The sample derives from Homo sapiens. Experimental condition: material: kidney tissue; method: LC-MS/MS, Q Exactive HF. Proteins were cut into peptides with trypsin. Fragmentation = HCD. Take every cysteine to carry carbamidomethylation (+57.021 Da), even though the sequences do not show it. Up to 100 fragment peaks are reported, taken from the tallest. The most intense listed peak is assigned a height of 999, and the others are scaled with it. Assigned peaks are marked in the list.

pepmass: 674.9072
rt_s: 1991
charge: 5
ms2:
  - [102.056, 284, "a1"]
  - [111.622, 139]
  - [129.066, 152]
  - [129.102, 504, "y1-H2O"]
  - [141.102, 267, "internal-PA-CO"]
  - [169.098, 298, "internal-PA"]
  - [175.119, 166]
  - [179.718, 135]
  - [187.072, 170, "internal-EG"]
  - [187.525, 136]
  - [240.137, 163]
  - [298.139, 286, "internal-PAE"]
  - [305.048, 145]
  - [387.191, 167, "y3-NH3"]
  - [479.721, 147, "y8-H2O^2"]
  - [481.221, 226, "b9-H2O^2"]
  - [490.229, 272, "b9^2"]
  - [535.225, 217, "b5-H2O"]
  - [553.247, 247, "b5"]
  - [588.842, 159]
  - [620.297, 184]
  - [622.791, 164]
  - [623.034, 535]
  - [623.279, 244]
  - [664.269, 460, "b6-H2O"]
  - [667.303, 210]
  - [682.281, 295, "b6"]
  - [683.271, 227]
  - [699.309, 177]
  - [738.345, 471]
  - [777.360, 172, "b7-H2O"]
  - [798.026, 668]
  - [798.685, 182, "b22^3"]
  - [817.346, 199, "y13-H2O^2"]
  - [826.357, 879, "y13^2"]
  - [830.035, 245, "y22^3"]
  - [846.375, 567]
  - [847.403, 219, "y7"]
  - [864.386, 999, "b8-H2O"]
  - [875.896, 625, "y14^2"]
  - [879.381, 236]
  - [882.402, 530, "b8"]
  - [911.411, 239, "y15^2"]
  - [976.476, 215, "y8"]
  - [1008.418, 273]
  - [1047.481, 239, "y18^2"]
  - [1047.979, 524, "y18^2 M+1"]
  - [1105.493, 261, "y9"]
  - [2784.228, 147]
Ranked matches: {"EQSHAEISPPAESGQAVEECKEEGEEKQEK as its M+1 isotope": "90%"}
Calculated mass: 3368.4950 Da; Bonds covered: 11 of 29; From protein: A-kinase anchor protein 12 (AKAP12, Q02952); Residues: 246-275; Organism: Homo sapiens